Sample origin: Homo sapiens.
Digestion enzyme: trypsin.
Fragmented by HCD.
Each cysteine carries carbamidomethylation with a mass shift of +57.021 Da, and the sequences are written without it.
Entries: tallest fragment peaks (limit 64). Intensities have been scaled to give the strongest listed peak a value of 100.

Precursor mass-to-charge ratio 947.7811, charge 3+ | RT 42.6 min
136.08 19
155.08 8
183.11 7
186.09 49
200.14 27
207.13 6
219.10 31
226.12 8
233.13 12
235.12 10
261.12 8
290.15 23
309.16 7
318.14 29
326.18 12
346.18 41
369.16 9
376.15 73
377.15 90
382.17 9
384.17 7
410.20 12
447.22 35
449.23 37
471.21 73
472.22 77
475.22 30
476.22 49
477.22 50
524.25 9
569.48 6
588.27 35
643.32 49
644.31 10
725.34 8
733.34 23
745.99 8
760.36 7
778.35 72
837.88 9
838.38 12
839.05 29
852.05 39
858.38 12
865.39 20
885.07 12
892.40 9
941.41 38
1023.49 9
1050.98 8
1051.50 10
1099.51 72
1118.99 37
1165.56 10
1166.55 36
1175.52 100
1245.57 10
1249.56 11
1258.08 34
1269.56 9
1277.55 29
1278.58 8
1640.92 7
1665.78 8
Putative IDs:
1) (ac)-GQVPGYPPSQNPGMTLPHYPYGDGNR - 90%
Molecular formula: C126H181N35O39S
Monoisotopic mass: 2840.2977 Da
Intensity explained: 38%
Source protein: BAG family molecular chaperone regulator 4 (BAG4, O95429)
Organism: Homo sapiens
Annotation:
  136.08 imm(Y)
  309.16 b3-H2O
  318.14 int. PGY
  346.18 y3
  410.20 int. PPSQ
  471.21 y8^2
  524.25 int. PPSQN
  588.27 y10^2
  644.31 b6
  778.35 y7
  837.88 y15^2
  838.38 y15^2 13C
  839.05 y23^3
  941.41 y8
  1023.49 b19-H2O^2
  1050.98 y19^2
  1099.51 y20^2
  1175.52 y10
  1249.56 y23-NH3^2
  1258.08 y23^2